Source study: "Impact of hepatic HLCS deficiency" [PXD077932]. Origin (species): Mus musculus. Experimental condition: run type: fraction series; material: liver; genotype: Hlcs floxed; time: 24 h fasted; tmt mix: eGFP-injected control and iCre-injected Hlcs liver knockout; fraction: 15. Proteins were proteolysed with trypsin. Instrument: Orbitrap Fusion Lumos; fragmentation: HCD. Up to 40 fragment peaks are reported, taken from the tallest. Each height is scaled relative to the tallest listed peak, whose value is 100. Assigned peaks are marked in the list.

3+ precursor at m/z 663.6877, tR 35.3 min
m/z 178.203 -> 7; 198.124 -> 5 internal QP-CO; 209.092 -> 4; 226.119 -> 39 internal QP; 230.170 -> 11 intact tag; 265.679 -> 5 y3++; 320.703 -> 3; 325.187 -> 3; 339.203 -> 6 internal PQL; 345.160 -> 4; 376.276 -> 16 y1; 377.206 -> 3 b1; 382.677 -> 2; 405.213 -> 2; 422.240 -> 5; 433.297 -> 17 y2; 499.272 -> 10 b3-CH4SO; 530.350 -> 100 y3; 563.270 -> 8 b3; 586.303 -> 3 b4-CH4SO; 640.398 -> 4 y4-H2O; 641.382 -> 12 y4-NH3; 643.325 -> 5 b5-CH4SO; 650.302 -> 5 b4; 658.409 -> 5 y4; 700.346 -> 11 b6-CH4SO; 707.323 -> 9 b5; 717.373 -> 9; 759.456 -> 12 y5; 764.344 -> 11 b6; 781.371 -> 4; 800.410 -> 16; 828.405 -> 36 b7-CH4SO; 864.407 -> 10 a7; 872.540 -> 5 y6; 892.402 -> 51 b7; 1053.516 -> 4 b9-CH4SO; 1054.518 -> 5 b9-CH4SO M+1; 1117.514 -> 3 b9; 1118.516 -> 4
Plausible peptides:
* [TMT6plex]-M[Oxidation]ADSGGQPQLTQPGK[TMT6plex] (very strong, 99%)
Elemental formula: C78[13C]8H143N21[15N]2O28S; Error: +0.5 ppm; Matched intensity: 87%; Backbone bonds with an ion: 12 of 14; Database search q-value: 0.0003; Source protein: Protein NDRG2 (Ndrg2, Q9QYG0); Protein positions: 288-302; Taxon: Mus musculus; Order not fixed by the main ion series: A2-D3, P8-Q9